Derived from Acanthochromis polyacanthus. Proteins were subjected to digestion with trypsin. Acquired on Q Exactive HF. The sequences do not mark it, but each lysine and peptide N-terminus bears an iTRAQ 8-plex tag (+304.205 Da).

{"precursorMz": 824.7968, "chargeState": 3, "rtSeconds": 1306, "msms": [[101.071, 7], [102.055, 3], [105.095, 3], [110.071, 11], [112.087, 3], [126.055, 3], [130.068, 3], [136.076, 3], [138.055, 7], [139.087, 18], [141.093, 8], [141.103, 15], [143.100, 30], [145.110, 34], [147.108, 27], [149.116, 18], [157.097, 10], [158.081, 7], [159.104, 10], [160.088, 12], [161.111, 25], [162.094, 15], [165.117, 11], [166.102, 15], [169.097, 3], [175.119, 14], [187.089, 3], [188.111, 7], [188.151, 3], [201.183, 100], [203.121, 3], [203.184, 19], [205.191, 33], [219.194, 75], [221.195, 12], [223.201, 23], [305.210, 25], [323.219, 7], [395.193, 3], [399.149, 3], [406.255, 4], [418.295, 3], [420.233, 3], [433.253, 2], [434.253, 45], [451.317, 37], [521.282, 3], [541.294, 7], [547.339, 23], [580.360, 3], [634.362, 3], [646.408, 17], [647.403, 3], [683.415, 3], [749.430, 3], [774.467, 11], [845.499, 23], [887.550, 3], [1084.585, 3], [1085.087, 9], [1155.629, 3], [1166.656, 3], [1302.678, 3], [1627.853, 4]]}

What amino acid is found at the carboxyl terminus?
Lysine (K)

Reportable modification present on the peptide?
None to report.

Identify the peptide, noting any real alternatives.
1. ELVQIAGRPTEEPPAEK 99%

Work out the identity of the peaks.
451.317 -> y1, 580.360 -> y2, 845.499 -> y5, 434.253 -> b1, 547.339 -> b2, 646.408 -> b3, 774.467 -> b4, 887.550 -> b5, 634.362 -> y3-NH3, 406.255 -> a1, 101.071 -> Q immonium, 102.055 -> E immonium, 112.087 -> R-NH3 immonium, 305.210 -> tag ion

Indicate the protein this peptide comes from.
Protein phosphatase 1G (A0A3Q1FMG2), residues 110 to 126.

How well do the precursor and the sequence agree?
The calculated m/z comes out at 824.8021, for an error of -6.4 ppm.

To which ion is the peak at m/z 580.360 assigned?
Peak m/z 580.360 -> y2: the last 2 residues (EK), charge 1+.

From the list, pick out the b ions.
b1, b2, b3, b4 and b5.